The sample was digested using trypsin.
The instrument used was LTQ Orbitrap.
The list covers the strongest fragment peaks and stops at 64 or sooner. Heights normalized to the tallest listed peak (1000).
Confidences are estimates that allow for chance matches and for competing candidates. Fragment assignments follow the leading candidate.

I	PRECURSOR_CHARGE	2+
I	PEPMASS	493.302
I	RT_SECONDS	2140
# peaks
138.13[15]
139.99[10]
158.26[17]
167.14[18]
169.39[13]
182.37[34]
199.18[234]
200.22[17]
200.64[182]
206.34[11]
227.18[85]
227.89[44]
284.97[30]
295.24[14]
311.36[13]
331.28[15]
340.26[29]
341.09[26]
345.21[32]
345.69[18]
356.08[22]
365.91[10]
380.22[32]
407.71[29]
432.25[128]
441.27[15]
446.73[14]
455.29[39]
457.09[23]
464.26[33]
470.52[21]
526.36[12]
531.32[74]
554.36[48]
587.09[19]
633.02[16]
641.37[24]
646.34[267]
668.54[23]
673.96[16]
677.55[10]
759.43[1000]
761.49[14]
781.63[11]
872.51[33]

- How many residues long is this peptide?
  Length: 9 residues.

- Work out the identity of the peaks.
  {"a2": 199.18, "b2": 227.18, "b3": 340.26, "y3": 345.21, "y7++": 380.22, "y4": 432.25, "int LLDV": 441.27, "b4": 455.29, "a5": 526.36, "y5": 531.32, "b5": 554.36, "y6": 646.34, "y7": 759.43, "y8": 872.51}

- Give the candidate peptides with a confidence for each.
  LLLDVSPTK (confident, 99%)